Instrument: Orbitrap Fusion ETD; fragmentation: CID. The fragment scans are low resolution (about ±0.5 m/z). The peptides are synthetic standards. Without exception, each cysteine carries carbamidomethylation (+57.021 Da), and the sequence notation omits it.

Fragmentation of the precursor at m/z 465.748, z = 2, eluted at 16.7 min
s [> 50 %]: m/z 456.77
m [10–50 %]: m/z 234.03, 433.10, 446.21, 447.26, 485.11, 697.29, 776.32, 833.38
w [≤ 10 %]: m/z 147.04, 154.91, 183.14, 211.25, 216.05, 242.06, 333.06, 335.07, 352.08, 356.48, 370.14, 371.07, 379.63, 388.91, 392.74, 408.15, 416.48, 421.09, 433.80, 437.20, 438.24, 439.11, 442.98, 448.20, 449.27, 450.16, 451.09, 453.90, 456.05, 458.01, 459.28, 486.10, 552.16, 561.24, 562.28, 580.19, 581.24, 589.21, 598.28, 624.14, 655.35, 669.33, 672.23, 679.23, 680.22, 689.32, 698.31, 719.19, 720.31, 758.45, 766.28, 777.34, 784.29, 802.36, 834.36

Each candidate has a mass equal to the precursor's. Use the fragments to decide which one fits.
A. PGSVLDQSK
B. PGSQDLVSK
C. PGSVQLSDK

PGSQDLVSK, choice B. b and y ion matches: 11 for A, 16 for B and 9 for C.

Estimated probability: 99%
Annotated peaks:
ion	m/z
y1	147.04
b2	154.91
y2-18	216.05
y2	234.03
b3	242.06
y3	333.06
b4-18	352.08
b4	370.14
y4	446.21
y4 13C	447.26
prec-18^2	456.77
b5	485.11
b5 13C	486.10
y5	561.24
y5 13C	562.28
b6-18	580.19
b6	598.28
y6-17	672.23
b7-18	679.23
y6	689.32
b7	697.29
b7 13C	698.31
b8-18	766.28
y7	776.32
y7 13C	777.34
b8	784.29
y8	833.38
y8 13C	834.36